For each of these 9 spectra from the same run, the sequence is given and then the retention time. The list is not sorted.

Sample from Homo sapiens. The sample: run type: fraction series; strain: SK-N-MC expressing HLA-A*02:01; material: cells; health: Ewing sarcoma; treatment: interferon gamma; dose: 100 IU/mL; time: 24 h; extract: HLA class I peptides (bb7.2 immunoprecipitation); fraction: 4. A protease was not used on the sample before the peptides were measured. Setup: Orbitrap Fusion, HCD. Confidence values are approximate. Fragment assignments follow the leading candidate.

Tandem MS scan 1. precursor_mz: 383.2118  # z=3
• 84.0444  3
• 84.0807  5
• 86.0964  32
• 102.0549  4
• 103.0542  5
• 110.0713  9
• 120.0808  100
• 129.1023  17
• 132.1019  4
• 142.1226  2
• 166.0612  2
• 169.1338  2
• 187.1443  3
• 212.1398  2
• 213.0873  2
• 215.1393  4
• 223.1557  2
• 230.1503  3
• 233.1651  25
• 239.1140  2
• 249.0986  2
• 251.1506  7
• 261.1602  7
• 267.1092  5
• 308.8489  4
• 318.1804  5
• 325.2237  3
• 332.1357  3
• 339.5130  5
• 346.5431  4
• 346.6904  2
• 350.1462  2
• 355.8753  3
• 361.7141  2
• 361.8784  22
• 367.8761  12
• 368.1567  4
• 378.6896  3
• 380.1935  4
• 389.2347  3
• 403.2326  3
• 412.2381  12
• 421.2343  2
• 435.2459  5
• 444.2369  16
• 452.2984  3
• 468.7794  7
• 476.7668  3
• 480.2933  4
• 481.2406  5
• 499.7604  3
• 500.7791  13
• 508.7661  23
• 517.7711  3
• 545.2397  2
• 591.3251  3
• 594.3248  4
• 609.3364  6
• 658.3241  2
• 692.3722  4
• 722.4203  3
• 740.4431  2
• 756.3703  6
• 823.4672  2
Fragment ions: 84.0444 -> immonium E-H2O, 84.0807 -> immonium K-NH3, 86.0964 -> immonium L/I, 102.0549 -> immonium E, 110.0713 -> immonium H, 120.0808 -> immonium F, 132.1019 -> y1, 212.1398 -> int(TK-H2O), 215.1393 -> y2-CH4SO, 223.1557 -> int(IH-CO), 230.1503 -> int(TK), 233.1651 -> a2, 239.1140 -> int(HE-CO), 249.0986 -> int(HE-H2O), 251.1506 -> int(IH), 261.1602 -> b2, 267.1092 -> int(HE), 361.8784 -> p-CH4SO 3+, 380.1935 -> int(IHE), 412.2381 -> y7-CH4SO 2+, 435.2459 -> b7 2+, 444.2369 -> y7 2+, 468.7794 -> y8-CH4SO 2+, 480.2933 -> int(TKIH), 481.2406 -> y4-CH4SO, 499.7604 -> b8-H2O 2+, 500.7791 -> y8 2+, 508.7661 -> b8 2+, 545.2397 -> y4, 594.3248 -> y5-CH4SO, 658.3241 -> y5, 722.4203 -> y6-CH4SO, 740.4431 -> b6, 823.4672 -> y7-CH4SO
Peptide call: FLTKIHEM[+15.9949]L
P(correct): 0.99
Retention time: 50.4 min

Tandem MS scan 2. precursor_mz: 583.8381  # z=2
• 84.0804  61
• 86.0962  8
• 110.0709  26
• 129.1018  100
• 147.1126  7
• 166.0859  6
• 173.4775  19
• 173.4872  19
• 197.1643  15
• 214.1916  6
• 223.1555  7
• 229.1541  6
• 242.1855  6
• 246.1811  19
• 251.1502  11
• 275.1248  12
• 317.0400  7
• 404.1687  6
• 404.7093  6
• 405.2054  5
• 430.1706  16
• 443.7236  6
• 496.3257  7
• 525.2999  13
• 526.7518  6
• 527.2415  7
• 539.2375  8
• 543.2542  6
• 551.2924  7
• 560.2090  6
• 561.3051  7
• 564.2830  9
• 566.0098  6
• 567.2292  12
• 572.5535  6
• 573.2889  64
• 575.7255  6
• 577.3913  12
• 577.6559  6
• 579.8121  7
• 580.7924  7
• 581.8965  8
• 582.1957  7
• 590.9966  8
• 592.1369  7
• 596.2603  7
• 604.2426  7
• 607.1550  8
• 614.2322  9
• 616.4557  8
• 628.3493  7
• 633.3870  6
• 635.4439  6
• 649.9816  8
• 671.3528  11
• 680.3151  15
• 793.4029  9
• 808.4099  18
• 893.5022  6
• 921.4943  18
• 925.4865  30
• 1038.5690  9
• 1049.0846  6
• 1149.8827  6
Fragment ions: 84.0804 -> immonium K-NH3, 86.0962 -> immonium L/I, 110.0709 -> immonium H, 214.1916 -> a2, 229.1541 -> y2-NH3, 242.1855 -> b2, 246.1811 -> y2, 404.1687 -> int(EHH), 404.7093 -> b6 2+, 430.1706 -> int(YEH), 496.3257 -> y4, 525.2999 -> b8 2+, 543.2542 -> int(IYEH), 567.2292 -> int(YEHH), 633.3870 -> y5, 671.3528 -> b5, 808.4099 -> b6, 893.5022 -> a7, 921.4943 -> b7, 925.4865 -> y7, 1038.5690 -> y8
Peptide call: KIYEHHIKV
P(correct): 0.99
Retention time: 28.6 min

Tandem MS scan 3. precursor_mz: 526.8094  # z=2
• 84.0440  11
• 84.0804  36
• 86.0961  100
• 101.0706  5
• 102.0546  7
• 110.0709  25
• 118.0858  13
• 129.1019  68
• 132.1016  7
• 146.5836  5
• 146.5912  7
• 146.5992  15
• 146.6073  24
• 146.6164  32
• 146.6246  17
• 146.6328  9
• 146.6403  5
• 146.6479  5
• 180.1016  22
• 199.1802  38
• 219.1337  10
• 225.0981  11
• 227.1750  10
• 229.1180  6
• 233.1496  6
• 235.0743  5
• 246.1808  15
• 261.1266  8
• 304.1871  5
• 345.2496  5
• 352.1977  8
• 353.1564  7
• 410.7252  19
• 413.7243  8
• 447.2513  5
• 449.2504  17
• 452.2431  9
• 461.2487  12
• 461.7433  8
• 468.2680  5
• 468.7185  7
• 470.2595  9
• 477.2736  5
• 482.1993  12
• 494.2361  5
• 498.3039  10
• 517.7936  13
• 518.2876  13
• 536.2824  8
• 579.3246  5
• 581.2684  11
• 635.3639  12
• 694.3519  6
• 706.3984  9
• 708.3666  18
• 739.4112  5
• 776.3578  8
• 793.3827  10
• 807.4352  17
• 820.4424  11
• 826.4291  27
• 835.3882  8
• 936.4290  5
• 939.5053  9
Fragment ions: 84.0440 -> immonium E-H2O, 84.0804 -> immonium K-NH3, 86.0961 -> immonium L/I, 101.0706 -> immonium Q, 102.0546 -> immonium E, 110.0709 -> immonium H, 118.0858 -> y1, 199.1802 -> a2, 227.1750 -> b2, 246.1808 -> y2, 345.2496 -> y3, 353.1564 -> int(SHQ), 413.7243 -> y7 2+, 468.2680 -> b8 2+, 482.1993 -> int(SHQE), 494.2361 -> int(HQEV), 579.3246 -> b5, 708.3666 -> b6, 739.4112 -> y6, 807.4352 -> b7
Peptide call: LLSHQEVKV
P(correct): 0.99
Probable co-eluting peptide: LLDRHANTI/2 at m/z 526.80, with 132.1016 -> y1, 233.1496 -> y2, 498.3039 -> b4, 635.3639 -> b5, 706.3984 -> b6, 820.4424 -> b7, 939.5053 -> y8
Retention time: 33.5 min

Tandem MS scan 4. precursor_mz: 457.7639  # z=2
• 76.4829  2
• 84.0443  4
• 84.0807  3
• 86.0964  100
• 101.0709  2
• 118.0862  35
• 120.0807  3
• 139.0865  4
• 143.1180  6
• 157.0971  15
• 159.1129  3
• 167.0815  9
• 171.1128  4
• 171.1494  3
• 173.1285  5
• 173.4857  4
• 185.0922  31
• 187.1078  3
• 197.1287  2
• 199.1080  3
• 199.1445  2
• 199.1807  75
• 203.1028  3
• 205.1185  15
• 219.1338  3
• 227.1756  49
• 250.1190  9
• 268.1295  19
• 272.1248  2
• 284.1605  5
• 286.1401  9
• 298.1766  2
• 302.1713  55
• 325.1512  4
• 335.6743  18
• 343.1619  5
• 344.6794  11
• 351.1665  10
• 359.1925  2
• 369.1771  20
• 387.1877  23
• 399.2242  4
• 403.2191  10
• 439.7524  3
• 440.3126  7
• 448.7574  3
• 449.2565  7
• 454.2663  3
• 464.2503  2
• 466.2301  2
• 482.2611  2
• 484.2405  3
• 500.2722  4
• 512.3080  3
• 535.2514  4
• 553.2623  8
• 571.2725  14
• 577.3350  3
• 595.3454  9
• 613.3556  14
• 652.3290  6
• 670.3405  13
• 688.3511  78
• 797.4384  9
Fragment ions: 86.0964 -> immonium L/I, 118.0862 -> y1, 157.0971 -> int(PS-CO), 167.0815 -> int(PS-H2O), 171.1128 -> int(TP-CO), 185.0922 -> int(PS), 187.1078 -> y2-H2O, 199.1080 -> int(TP), 199.1807 -> a2, 203.1028 -> int(TT), 205.1185 -> y2, 227.1756 -> b2, 268.1295 -> int(PST-H2O), 284.1605 -> y3-H2O, 286.1401 -> int(PST), 298.1766 -> int(IPS), 302.1713 -> y3, 387.1877 -> int(PSTT), 399.2242 -> int(IPST), 403.2191 -> y4, 448.7574 -> p-H2O 2+, 484.2405 -> int(PSTTP), 512.3080 -> b5, 571.2725 -> int(PSTTPS), 595.3454 -> b6-H2O, 613.3556 -> b6, 670.3405 -> y7-H2O, 688.3511 -> y7, 797.4384 -> b8
Peptide call: IIPSTTPSV
P(correct): 0.99
Retention time: 57.1 min

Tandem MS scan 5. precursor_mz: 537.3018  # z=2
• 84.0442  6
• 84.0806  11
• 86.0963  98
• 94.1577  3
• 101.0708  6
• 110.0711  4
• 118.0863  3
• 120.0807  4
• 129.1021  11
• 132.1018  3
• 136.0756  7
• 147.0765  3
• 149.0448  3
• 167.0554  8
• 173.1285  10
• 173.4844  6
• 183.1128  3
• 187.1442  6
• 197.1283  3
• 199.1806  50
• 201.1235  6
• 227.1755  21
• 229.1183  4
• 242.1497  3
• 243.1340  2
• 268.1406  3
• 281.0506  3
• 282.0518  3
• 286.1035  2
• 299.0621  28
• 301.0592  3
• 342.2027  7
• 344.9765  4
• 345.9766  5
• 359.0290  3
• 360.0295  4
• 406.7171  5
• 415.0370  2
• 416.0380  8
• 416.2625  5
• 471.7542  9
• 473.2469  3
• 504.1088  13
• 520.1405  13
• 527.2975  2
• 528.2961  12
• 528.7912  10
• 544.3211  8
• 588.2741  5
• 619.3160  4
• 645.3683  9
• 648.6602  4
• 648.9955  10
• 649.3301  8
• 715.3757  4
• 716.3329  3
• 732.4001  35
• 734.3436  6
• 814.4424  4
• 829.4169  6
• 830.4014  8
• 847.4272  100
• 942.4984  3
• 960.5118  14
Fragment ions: 84.0442 -> immonium Q-NH3, 86.0963 -> immonium L/I, 101.0708 -> immonium Q, 132.1018 -> y1, 199.1806 -> a2, 201.1235 -> int(LD-CO), 227.1755 -> b2, 229.1183 -> int(LD), 242.1497 -> y2-H2O, 243.1340 -> y2-NH3, 342.2027 -> b3, 416.2625 -> y3, 471.7542 -> b8 2+, 473.2469 -> int(STQR), 527.2975 -> y4-NH3, 528.2961 -> p-H2O 2+, 528.7912 -> p-NH3 2+, 544.3211 -> y4, 645.3683 -> y5, 715.3757 -> y6-NH3, 732.4001 -> y6, 814.4424 -> b7, 829.4169 -> y7-H2O, 830.4014 -> y7-NH3, 847.4272 -> y7, 942.4984 -> b8, 960.5118 -> y8
Peptide call: LLDSTQRQL
P(correct): 0.99
Retention time: 42.6 min

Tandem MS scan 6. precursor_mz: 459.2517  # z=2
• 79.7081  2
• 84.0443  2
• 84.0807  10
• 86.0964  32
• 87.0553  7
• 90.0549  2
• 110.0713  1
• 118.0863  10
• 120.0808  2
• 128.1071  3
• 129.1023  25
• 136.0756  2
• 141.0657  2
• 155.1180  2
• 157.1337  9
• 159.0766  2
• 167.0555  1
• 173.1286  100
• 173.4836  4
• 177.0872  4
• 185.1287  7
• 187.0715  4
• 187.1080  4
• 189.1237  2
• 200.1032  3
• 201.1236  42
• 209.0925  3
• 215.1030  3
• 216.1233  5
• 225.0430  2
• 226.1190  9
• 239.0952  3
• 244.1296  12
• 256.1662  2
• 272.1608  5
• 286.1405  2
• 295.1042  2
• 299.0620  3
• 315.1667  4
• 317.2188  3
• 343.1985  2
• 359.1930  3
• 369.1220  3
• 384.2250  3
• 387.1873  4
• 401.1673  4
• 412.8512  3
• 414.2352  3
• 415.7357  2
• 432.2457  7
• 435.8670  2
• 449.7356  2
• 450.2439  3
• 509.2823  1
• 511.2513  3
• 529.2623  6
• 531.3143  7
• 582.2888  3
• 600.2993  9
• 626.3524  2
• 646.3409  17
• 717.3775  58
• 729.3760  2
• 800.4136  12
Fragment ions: 84.0807 -> immonium K-NH3, 86.0964 -> immonium L/I, 118.0863 -> y1, 157.1337 -> int(LA-CO), 159.0766 -> int(AD-CO), 173.1286 -> a2, 185.1287 -> int(LA), 187.0715 -> int(AD), 187.1080 -> int(DV-CO), 189.1237 -> y2, 201.1236 -> b2, 215.1030 -> int(DV), 244.1296 -> int(DK), 272.1608 -> b3, 286.1405 -> int(ADV), 315.1667 -> int(DKA), 317.2188 -> y3, 343.1985 -> int(VDK), 359.1930 -> y7 2+, 387.1873 -> b4, 401.1673 -> int(ADVD), 414.2352 -> y4-H2O, 415.7357 -> y8 2+, 432.2457 -> y4, 450.2439 -> p-H2O 2+, 531.3143 -> y5, 646.3409 -> y6, 717.3775 -> y7, 729.3760 -> b7, 800.4136 -> b8
Peptide call: SLADVDKAV
P(correct): 0.99
Retention time: 46.8 min

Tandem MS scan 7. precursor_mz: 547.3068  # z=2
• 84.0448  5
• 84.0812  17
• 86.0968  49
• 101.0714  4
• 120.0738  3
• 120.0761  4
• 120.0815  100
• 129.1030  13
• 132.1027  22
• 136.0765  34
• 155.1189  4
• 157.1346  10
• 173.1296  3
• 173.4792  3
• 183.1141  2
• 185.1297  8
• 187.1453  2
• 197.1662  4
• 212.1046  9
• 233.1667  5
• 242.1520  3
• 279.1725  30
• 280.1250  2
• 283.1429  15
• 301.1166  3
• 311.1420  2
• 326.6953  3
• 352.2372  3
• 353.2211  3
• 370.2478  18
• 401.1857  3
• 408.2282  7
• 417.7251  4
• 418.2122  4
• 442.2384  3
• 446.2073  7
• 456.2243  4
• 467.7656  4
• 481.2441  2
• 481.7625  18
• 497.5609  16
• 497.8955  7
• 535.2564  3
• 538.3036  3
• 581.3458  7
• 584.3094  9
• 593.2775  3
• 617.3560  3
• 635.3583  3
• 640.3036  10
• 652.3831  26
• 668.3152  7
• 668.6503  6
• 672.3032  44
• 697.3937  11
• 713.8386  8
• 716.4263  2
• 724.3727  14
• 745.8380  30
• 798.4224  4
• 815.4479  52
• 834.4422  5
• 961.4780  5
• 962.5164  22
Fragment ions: 84.0448 -> immonium Q-NH3, 84.0812 -> immonium K-NH3, 86.0968 -> immonium L/I, 101.0714 -> immonium Q, 120.0815 -> immonium F, 132.1027 -> y1, 136.0765 -> immonium Y, 212.1046 -> int(PN), 242.1520 -> int(QL), 279.1725 -> y2, 283.1429 -> int(PNA), 311.1420 -> int(YF), 326.6953 -> b6 2+, 352.2372 -> b3-H2O, 353.2211 -> b3-NH3, 370.2478 -> b3, 408.2282 -> b7 2+, 442.2384 -> y3, 446.2073 -> int(PNAY), 481.7625 -> b8 2+, 538.3036 -> p-H2O 2+, 581.3458 -> b5, 593.2775 -> int(PNAYF), 635.3583 -> b6-NH3, 652.3831 -> b6, 724.3727 -> y6, 798.4224 -> b7-NH3, 815.4479 -> b7, 962.5164 -> b8
Peptide call: KQLPNAYFL
P(correct): 0.99
Retention time: 68.0 min

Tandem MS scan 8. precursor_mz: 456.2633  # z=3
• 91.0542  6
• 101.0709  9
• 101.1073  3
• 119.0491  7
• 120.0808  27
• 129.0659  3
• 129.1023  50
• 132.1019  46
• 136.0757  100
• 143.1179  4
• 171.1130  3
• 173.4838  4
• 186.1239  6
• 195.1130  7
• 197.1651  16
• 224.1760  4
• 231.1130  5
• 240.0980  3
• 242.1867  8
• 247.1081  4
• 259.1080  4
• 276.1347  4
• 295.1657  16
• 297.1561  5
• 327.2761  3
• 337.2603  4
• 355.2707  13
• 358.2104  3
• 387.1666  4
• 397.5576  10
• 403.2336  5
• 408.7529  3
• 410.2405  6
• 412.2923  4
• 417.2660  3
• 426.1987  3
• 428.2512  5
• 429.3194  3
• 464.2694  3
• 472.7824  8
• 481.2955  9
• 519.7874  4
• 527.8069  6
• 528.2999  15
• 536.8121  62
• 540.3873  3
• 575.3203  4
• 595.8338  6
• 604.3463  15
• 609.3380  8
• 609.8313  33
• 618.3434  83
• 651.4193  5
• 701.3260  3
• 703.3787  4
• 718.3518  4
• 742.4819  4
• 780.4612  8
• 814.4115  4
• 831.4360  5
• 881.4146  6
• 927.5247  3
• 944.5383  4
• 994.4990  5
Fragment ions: 101.0709 -> immonium Q, 101.1073 -> a1, 120.0808 -> immonium F, 132.1019 -> y1, 136.0757 -> immonium Y, 143.1179 -> int(LG-CO), 171.1130 -> int(LG), 186.1239 -> int(GK), 224.1760 -> b2-H2O, 242.1867 -> b2, 276.1347 -> int(FQ), 295.1657 -> y2, 327.2761 -> a3, 337.2603 -> b3-H2O, 355.2707 -> b3, 408.7529 -> b7 2+, 412.2923 -> b4, 428.2512 -> int(LGKE), 464.2694 -> b8-NH3 2+, 472.7824 -> b8 2+, 527.8069 -> b9-H2O 2+, 528.2999 -> b9-NH3 2+, 536.8121 -> b9 2+, 540.3873 -> b5, 609.3380 -> b10-H2O 2+, 609.8313 -> b10-NH3 2+, 618.3434 -> b10 2+, 651.4193 -> b6-H2O, 927.5247 -> b8-NH3, 994.4990 -> y8-H2O
Peptide call: KILGKEFQQYL
P(correct): 0.99
Retention time: 66.0 min

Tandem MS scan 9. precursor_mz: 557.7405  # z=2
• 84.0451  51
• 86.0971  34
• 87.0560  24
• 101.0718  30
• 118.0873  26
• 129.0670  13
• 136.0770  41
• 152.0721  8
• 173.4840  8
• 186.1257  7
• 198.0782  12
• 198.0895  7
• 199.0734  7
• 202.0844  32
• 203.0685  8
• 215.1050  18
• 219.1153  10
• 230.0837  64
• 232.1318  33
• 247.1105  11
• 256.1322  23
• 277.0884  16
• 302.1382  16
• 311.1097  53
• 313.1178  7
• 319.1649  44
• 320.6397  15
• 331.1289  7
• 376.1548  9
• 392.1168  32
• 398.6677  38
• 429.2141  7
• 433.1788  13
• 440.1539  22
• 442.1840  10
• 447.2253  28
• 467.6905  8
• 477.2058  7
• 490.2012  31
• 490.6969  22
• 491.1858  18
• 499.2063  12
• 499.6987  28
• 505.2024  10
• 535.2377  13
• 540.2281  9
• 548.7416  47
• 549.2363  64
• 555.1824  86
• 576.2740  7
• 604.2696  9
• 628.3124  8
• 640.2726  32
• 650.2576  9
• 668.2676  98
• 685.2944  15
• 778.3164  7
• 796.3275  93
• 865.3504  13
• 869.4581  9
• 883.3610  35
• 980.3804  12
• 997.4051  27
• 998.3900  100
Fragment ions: 84.0451 -> immonium E-H2O, 86.0971 -> immonium L/I, 87.0560 -> immonium N, 101.0718 -> immonium Q, 118.0873 -> y1, 136.0770 -> immonium Y, 202.0844 -> int(SN), 215.1050 -> y2-NH3, 232.1318 -> y2, 247.1105 -> b2-CH4SO, 277.0884 -> int(M[+15.9949]E), 302.1382 -> y3-NH3, 311.1097 -> b2, 319.1649 -> y3, 376.1548 -> b3-CH4SO, 392.1168 -> int(M[+15.9949]ED), 429.2141 -> y4-H2O, 440.1539 -> b3, 447.2253 -> y4, 491.1858 -> b4-CH4SO, 505.2024 -> int(M[+15.9949]EDI), 548.7416 -> p-H2O 2+, 549.2363 -> p-NH3 2+, 555.1824 -> b4, 604.2696 -> b5-CH4SO, 640.2726 -> a5, 650.2576 -> b5-H2O, 668.2676 -> b5, 778.3164 -> b6-H2O, 796.3275 -> b6, 865.3504 -> b7-H2O, 883.3610 -> b7, 980.3804 -> b8-NH3, 997.4051 -> b8
Peptide call: YM[+15.9949]EDIQSNV
P(correct): 0.99
Retention time: 47.2 min